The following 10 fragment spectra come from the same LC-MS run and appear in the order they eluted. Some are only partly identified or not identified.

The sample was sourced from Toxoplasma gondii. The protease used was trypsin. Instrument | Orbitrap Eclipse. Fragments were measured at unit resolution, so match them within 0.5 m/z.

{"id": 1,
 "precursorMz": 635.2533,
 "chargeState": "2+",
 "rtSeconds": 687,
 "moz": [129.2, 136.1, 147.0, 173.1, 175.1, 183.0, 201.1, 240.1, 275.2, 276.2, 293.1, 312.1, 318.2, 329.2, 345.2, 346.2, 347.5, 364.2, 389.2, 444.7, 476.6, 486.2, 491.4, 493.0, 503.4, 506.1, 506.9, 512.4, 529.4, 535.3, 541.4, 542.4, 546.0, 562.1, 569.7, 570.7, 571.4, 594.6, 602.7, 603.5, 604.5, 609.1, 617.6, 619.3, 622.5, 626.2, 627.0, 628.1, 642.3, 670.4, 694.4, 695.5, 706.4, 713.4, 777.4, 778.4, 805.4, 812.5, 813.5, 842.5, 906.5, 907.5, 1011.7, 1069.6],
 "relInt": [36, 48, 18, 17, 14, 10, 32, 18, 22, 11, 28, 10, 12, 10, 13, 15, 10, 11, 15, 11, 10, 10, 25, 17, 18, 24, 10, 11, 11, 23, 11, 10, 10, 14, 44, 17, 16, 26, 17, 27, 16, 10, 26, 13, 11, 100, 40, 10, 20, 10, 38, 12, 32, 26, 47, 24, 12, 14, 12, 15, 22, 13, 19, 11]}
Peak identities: 175.1 -> y1, 312.1 -> y2, 619.3 -> y4, 706.4 -> y5, 777.4 -> y6, 389.2 -> y6^2+, 906.5 -> y7, 1069.6 -> y8, 535.3 -> y8^2+, 201.1 -> b2, 364.2 -> b3, 183.0 -> b2-H2O, 346.2 -> b3-H2O, 173.1 -> a2, 626.2 -> prec-H2O^2+, 136.1 -> Imm-Y, 778.4 -> y6 isotope, 907.5 -> y7 isotope
Likeliest peptide: EAYEASC(cam)M(ox)HR
How sure: 99%
Alternatives: none close

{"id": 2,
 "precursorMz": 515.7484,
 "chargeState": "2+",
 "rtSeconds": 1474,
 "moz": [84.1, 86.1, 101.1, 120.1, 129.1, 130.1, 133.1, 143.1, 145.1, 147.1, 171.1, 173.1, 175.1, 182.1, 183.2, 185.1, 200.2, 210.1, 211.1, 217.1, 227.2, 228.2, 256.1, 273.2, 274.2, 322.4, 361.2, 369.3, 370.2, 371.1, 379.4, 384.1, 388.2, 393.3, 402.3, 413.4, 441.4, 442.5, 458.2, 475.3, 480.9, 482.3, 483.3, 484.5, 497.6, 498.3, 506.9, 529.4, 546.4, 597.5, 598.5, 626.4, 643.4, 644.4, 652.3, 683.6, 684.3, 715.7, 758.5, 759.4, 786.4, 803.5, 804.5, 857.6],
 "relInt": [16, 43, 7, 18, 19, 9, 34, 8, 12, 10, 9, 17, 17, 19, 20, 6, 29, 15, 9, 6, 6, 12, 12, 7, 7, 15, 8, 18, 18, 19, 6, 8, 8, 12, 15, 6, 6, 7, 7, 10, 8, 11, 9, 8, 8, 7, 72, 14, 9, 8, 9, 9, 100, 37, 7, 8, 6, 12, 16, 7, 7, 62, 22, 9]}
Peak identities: 175.1 -> y1, 361.2 -> y2, 475.3 -> y3, 546.4 -> y4, 643.4 -> y5, 322.4 -> y5^2+, 803.5 -> y6, 402.3 -> y6^2+, 228.2 -> b2, 388.2 -> b3, 458.2 -> y3-NH3, 626.4 -> y5-NH3, 786.4 -> y6-NH3, 210.1 -> b2-H2O, 370.2 -> b3-H2O, 371.1 -> b3-NH3, 652.3 -> b6-H2O, 101.1 -> a1, 200.2 -> a2, 506.9 -> prec-H2O^2+, 644.4 -> y5 isotope, 804.5 -> y6 isotope
Likeliest peptide: QVC(cam)PANWR
How sure: 99%
Alternatives: none close

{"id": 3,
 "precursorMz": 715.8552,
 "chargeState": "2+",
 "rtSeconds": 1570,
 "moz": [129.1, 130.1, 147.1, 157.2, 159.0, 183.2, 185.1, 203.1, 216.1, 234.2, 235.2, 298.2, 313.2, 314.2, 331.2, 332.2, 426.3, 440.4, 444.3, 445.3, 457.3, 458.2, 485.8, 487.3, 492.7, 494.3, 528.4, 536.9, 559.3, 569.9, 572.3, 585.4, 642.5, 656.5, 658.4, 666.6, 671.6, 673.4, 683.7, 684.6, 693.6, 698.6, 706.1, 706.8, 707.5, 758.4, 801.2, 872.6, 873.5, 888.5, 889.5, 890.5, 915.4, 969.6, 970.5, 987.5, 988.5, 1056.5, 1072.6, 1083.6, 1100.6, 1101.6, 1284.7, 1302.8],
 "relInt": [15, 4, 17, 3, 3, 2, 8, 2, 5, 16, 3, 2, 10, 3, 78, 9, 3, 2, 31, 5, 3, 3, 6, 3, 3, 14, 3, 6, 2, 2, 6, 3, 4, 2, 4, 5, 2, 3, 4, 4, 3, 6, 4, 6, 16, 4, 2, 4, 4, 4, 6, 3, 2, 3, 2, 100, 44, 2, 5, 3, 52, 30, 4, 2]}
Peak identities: 147.1 -> y1, 234.2 -> y2, 331.2 -> y3, 444.3 -> y4, 559.3 -> y5, 673.4 -> y6, 457.3 -> b4, 572.3 -> b5, 758.4 -> b6, 987.5 -> b8, 494.3 -> b8^2+, 1100.6 -> b9, 1284.7 -> b11, 129.1 -> y1-H2O, 216.1 -> y2-H2O, 313.2 -> y3-H2O, 426.3 -> y4-H2O, 440.4 -> b4-NH3, 1083.6 -> b9-NH3, 1072.6 -> a9, 445.3 -> y4 isotope, 988.5 -> b8 isotope, 1101.6 -> b9 isotope
Likeliest peptide: VSNRDWNDLPSK
How sure: 99%
Alternatives: none close

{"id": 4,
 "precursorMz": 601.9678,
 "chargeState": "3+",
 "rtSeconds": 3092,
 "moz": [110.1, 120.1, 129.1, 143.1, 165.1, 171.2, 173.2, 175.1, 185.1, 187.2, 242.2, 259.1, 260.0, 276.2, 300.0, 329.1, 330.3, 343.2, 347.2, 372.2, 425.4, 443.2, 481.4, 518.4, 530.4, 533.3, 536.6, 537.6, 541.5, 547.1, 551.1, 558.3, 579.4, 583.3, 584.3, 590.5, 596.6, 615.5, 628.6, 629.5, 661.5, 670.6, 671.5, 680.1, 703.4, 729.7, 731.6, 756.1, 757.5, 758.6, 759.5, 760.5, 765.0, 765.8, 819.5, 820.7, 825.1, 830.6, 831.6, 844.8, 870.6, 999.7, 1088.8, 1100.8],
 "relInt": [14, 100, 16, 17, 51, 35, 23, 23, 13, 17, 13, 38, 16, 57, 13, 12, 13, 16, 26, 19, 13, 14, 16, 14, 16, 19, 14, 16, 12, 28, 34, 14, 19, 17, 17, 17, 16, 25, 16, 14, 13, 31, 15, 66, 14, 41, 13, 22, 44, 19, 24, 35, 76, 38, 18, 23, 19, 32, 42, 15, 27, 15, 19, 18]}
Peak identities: 175.1 -> y1, 533.3 -> y5, 670.6 -> y6, 757.5 -> y7, 870.6 -> y8, 999.7 -> y9, 1100.8 -> y10, 551.1 -> y10^2+, 615.5 -> y11^2+, 729.7 -> y13^2+, 765.0 -> y14^2+, 276.2 -> b2, 347.2 -> b3, 756.1 -> y14-H2O^2+, 259.1 -> b2-NH3, 329.1 -> b3-H2O, 558.3 -> b5-NH3, 680.1 -> y12^2+ or b12^2+, 110.1 -> Imm-H, 120.1 -> Imm-F, 671.5 -> y6 isotope, 758.6 -> y7 isotope
Likeliest peptide: FQAVEETELSHSLASR
How sure: 99%
Alternatives: none close

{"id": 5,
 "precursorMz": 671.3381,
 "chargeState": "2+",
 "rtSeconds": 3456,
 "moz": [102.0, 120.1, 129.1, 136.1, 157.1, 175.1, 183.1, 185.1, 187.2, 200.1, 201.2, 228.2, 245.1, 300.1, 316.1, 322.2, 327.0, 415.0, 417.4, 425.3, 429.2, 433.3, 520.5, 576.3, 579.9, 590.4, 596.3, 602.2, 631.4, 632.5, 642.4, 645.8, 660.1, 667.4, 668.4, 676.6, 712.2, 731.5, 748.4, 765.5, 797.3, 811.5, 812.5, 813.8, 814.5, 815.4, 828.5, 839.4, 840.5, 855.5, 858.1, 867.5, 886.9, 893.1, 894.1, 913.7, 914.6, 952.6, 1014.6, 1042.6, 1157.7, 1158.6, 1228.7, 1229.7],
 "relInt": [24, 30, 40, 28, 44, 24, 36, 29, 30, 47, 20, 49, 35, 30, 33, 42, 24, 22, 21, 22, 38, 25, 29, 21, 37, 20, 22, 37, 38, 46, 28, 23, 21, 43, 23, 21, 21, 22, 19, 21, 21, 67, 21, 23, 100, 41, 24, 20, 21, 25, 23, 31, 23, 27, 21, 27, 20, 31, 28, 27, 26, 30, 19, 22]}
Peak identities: 433.3 -> y4, 520.5 -> y5, 667.4 -> y6, 814.5 -> y7, 913.7 -> y8, 1042.6 -> y9, 1157.7 -> y10, 1228.7 -> y11, 185.1 -> b2, 300.1 -> b3, 429.2 -> b4, 129.1 -> y1-H2O, 200.1 -> y2-H2O, 157.1 -> a2, 120.1 -> Imm-F, 668.4 -> y6 isotope, 815.4 -> y7 isotope, 914.6 -> y8 isotope
Likeliest peptide: LADEVFFSSQAK
How sure: 99%
Alternatives: none close

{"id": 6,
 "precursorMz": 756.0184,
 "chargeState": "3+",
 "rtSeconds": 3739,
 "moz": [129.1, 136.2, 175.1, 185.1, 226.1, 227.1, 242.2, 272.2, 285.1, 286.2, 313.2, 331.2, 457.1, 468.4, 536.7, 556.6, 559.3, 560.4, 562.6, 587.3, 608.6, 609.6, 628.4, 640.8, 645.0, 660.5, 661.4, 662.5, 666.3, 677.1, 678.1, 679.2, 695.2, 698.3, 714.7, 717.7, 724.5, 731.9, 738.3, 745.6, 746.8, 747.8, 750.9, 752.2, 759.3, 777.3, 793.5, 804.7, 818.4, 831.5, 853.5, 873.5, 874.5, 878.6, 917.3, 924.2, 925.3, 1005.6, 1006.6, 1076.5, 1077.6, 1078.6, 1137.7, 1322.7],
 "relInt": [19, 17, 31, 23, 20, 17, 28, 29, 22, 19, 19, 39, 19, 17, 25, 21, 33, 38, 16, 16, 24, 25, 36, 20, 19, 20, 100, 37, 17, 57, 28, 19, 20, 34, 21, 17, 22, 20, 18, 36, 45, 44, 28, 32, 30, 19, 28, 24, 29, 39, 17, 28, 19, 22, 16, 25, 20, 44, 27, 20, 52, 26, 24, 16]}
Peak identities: 175.1 -> y1, 661.4 -> y6, 831.5 -> y8, 1005.6 -> y10, 745.6 -> y14^2+, 331.2 -> b4, 777.3 -> b8, 746.8 -> b15^2+, 242.2 -> b3-H2O, 313.2 -> b4-H2O, 559.3 -> b6-H2O, 662.5 -> y6 isotope, 1006.6 -> y10 isotope
Likeliest peptide: DGSAFVAEPQC(cam)VSSGIPQSSSR
How sure: 90%
Alternatives: none close

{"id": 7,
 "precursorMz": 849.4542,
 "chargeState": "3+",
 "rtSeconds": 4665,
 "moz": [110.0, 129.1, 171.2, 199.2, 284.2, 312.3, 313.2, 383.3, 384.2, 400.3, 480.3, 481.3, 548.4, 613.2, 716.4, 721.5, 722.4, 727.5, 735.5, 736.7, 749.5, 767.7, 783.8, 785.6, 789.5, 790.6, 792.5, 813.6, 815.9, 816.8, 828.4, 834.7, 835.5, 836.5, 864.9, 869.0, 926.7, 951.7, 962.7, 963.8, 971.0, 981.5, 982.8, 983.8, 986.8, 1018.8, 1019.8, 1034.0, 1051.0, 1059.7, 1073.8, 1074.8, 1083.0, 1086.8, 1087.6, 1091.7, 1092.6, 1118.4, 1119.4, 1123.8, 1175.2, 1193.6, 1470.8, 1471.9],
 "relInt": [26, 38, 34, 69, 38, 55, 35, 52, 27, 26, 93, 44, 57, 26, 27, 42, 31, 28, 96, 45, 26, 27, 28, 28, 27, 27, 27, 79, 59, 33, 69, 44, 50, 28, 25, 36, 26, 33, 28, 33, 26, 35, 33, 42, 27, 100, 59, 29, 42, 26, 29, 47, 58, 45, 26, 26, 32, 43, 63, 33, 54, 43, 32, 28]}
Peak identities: 284.2 -> y2, 480.3 -> y4, 716.4 -> y6, 813.6 -> y7, 869.0 -> y15^2+, 1018.8 -> y18^2+, 1118.4 -> y20^2+, 815.9 -> y22^3+, 199.2 -> b2, 312.3 -> b3, 981.5 -> b10, 1034.0 -> b19^2+, 129.1 -> y1-H2O, 171.2 -> a2, 383.3 -> y3 or b4, 783.8 -> y13^2+ or y21^3+, 1073.8 -> b20-H2O^2+ or y19-H2O^2+, 1083.0 -> y19^2+ or b20^2+, 110.0 -> Imm-H
Likeliest peptide: TPLAQANDAVLELIM(ox)HPHVPVHK
How sure: 99%
Alternatives: none close

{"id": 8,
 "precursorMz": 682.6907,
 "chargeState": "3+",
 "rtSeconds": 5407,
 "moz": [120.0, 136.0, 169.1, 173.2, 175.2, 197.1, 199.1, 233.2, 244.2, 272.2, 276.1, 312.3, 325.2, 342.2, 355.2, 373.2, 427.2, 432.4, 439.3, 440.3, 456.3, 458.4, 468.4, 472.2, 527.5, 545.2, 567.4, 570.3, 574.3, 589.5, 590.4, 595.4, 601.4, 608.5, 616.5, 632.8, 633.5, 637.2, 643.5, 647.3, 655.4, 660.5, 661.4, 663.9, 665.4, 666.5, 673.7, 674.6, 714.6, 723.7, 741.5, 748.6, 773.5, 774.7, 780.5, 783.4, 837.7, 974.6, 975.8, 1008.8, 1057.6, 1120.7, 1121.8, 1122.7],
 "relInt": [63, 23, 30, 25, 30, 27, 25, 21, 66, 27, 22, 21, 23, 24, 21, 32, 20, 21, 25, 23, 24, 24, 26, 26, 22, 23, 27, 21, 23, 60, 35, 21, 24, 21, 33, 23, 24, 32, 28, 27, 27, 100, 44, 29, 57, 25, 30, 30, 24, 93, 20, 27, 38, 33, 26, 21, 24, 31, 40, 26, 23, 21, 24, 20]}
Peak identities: 175.2 -> y1, 589.5 -> y5, 660.5 -> y6, 773.5 -> y7, 974.6 -> y9, 1121.8 -> y10, 723.7 -> y13^2+, 837.7 -> y15^2+, 173.2 -> b2, 272.2 -> b3, 373.2 -> b4, 601.4 -> b6, 637.2 -> b12^2+, 714.6 -> y13-H2O^2+, 355.2 -> b4-H2O, 244.2 -> a3, 661.4 -> y6 isotope, 1122.7 -> y10 isotope
Likeliest peptide: DGVTLDPVQM(ox)SNLASTLLR
How sure: 99%
Alternatives: none close

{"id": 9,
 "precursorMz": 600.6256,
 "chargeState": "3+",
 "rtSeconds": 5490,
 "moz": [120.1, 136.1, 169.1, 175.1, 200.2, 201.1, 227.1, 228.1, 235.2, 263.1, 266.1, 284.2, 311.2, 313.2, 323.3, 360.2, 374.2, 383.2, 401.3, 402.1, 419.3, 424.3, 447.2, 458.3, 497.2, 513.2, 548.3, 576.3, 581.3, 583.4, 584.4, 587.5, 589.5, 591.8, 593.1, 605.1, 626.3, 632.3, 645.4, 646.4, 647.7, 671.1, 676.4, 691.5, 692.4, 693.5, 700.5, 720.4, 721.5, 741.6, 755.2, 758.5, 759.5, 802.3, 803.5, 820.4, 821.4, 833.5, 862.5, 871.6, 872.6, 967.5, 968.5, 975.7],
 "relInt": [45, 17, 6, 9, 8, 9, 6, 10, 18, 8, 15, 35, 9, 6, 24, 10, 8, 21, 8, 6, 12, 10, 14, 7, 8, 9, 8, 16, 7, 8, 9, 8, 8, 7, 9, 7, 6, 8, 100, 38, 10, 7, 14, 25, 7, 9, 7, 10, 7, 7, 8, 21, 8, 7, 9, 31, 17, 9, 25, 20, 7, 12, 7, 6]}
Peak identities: 175.1 -> y1, 360.2 -> y3, 447.2 -> y4, 576.3 -> y5, 691.5 -> y6, 820.4 -> y7, 967.5 -> y8, 647.7 -> y11^2+, 263.1 -> b2, 720.4 -> b6, 833.5 -> b7, 235.2 -> a2, 120.1 -> Imm-F, 136.1 -> Imm-Y, 692.4 -> y6 isotope, 821.4 -> y7 isotope, 968.5 -> y8 isotope
Likeliest peptide: YVFPVNLFEDESGQR
How sure: 99%
Alternatives: none close

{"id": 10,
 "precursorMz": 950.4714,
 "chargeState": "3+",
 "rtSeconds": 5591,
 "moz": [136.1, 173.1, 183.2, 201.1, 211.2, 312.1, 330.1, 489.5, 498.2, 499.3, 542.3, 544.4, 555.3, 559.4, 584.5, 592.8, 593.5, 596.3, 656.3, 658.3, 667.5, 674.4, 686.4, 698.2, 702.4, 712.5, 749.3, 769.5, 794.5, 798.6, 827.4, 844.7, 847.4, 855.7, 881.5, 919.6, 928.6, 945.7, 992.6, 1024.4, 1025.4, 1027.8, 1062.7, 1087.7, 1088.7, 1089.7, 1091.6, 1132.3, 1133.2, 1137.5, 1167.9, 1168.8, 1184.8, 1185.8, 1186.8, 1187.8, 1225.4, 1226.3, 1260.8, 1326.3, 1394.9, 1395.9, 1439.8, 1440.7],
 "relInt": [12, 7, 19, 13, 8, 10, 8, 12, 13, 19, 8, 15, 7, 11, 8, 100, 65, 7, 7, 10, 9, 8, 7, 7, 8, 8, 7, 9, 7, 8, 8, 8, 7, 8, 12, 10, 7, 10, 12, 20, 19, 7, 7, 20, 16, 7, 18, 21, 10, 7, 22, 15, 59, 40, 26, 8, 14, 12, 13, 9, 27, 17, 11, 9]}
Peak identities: 593.5 -> y11^2+, 1024.4 -> y19^2+, 1132.3 -> y21^2+, 1167.9 -> y22^2+, 1225.4 -> y23^2+, 1260.8 -> y24^2+, 330.1 -> b3, 674.4 -> b7, 881.5 -> b17^2+, 1394.9 -> y13-H2O, 698.2 -> y13-H2O^2+, 183.2 -> b2-H2O, 312.1 -> b3-H2O, 498.2 -> b5-H2O, 656.3 -> b7-H2O, 1087.7 -> b21-H2O^2+, 173.1 -> a2, 658.3 -> y6 or y18-H2O^3+, 136.1 -> Imm-Y, 1395.9 -> y13-H2O isotope
Likeliest peptide: EAEADASEGADMLM(ox)VKPGLPYLDVLAK
How sure: 55%
Alternatives: EAEADASEGADM(ox)LMVKPGLPYLDVLAK 35%
These differ only in where the modification sits.